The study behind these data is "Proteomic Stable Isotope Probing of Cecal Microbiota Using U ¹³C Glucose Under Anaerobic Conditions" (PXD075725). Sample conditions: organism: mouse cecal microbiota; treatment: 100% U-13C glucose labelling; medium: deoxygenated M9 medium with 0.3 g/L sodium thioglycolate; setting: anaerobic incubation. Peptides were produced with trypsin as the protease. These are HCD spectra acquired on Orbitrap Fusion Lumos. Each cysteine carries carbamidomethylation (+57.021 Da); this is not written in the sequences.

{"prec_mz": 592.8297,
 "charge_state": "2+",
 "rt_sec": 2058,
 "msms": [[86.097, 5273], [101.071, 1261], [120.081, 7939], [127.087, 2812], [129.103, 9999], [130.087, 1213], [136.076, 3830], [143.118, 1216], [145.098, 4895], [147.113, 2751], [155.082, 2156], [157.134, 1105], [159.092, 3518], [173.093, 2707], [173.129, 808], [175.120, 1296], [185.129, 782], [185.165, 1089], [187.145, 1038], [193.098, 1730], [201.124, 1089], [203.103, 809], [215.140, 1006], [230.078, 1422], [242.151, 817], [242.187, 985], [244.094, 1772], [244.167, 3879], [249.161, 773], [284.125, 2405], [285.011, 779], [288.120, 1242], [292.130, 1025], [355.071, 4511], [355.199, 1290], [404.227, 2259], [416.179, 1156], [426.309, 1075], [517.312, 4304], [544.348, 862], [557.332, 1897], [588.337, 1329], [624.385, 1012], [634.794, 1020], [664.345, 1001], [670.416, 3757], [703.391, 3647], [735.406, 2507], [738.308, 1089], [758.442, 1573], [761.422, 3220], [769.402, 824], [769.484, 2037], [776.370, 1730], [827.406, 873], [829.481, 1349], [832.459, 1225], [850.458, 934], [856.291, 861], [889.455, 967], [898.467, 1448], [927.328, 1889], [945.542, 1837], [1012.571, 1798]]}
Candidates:
1) TADQVLALEPK, probability 0.99
Chemical formula: C52H89N13O18 | Theoretical neutral mass: 1183.6449 Da | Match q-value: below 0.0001 | Stretches of unproven order: T1-A2, A7-E9
Labelled peaks:
- immonium L/I, 86.097
- immonium Q, 101.071
- y1-H2O, 129.103
- y1-NH3, 130.087
- a2, 145.098
- y1, 147.113
- b2-H2O, 155.082
- b2, 173.093
- y2, 244.167
- b3, 288.120
- y3-H2O, 355.199
- b4, 416.179
- y5, 557.332
- y6, 670.416
- y7, 769.484
- y9, 1012.571